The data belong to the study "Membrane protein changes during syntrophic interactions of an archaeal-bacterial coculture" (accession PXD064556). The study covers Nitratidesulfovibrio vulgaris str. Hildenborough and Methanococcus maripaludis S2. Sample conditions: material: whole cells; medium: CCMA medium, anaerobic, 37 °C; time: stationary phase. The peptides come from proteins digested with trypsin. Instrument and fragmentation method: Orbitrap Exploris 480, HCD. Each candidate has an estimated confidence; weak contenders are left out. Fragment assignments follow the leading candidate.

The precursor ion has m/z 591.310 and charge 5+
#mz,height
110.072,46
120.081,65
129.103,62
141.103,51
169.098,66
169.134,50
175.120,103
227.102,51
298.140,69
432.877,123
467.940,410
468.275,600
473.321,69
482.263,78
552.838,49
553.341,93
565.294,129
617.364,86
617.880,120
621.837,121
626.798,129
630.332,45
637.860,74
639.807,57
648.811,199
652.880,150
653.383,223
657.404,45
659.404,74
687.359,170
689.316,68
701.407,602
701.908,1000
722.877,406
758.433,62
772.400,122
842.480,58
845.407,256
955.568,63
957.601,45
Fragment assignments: 175.120: y_1 +R, 648.811: y_12²⁺, 565.294: b_9²⁺, 621.837: b_10²⁺ +L, 687.359: b_11²⁺ +M, 722.877: b_12²⁺ +A, 639.807: y_12-H2O²⁺, 110.072: immonium H, 120.081: immonium F
Likeliest peptide: LYRPFSVEHLMAVLPASADTITVLDR plus a calcium ion in place of two protons (+37.947 Da), site not determined
Certainty: 40%
Other possibilities: none found
Measured neutral mass: 2951.514 Da